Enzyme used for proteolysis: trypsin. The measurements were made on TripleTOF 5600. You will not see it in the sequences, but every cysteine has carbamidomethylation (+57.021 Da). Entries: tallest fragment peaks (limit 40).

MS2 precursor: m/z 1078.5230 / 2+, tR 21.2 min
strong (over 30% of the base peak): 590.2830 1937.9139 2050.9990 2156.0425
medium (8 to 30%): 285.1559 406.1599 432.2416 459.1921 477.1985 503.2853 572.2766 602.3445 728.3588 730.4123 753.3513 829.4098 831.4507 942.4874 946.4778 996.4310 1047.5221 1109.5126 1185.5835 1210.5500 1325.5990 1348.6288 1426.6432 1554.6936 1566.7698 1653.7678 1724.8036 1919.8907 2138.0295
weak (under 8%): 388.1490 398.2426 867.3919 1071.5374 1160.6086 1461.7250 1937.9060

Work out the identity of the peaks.
- 2156.0425: parent
- 1937.9139: b17
- 2050.9990: b18
- 590.2830: b5
- 1109.5126: b9
- 1653.7678: b14
- 996.4310: b8
- 477.1985: b4
- 1724.8036: b15
- 753.3513: b6
- 1047.5221: y10
- 503.2853: y5
- 459.1921: b4-H2O
- 1426.6432: b12
- 1325.5990: b11
- 831.4507: y8
- 1554.6936: b13
- 572.2766: b5-H2O
- 285.1559: int. VAN
- 432.2416: y4
- 1919.8907: b17-H2O
- 1210.5500: b10
- 1566.7698: y14
- 602.3445: y6
- 946.4778: y9
- 730.4123: y7
- 406.1599: b3
- 398.2426: int. ANVI
- 867.3919: b7
- 388.1490: b3-H2O
- 1160.6086: y11

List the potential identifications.
1. EFEAIYNELTDTQVANVIS (confident)

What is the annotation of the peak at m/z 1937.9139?
m/z 1937.9139 is due to b17, that is, the first 17 residues (EFEAIYNELTDTQVANV), charge 1+.